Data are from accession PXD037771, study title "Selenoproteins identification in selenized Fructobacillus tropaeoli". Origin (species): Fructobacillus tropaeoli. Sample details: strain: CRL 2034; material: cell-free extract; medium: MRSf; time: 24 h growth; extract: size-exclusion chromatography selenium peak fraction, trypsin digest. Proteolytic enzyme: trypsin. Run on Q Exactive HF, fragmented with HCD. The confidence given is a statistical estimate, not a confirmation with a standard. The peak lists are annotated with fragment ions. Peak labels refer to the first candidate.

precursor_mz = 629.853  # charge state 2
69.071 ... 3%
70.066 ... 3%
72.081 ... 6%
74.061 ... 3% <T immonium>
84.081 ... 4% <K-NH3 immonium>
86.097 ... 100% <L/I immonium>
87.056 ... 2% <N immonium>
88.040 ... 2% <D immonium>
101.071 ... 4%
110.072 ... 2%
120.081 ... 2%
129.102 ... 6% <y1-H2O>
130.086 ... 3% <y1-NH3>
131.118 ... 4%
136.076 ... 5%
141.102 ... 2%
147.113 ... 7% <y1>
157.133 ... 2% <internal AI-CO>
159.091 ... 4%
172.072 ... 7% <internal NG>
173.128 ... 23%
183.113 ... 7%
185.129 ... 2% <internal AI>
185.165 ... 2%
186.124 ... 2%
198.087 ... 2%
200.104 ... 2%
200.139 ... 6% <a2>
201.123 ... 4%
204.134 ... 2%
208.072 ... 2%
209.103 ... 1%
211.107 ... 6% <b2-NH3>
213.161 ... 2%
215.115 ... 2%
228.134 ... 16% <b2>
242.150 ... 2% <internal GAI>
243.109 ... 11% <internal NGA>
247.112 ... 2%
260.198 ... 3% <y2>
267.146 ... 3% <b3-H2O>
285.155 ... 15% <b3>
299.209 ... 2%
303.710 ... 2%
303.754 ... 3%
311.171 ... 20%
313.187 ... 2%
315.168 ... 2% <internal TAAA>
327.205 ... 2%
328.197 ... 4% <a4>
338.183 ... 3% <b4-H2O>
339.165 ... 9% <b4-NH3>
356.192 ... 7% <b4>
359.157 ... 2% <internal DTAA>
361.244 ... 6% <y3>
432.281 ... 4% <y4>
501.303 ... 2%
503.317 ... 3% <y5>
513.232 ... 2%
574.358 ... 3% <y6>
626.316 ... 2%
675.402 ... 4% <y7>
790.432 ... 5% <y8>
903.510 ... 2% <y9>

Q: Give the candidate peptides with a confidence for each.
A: INGAIDTAAATIK (very strong)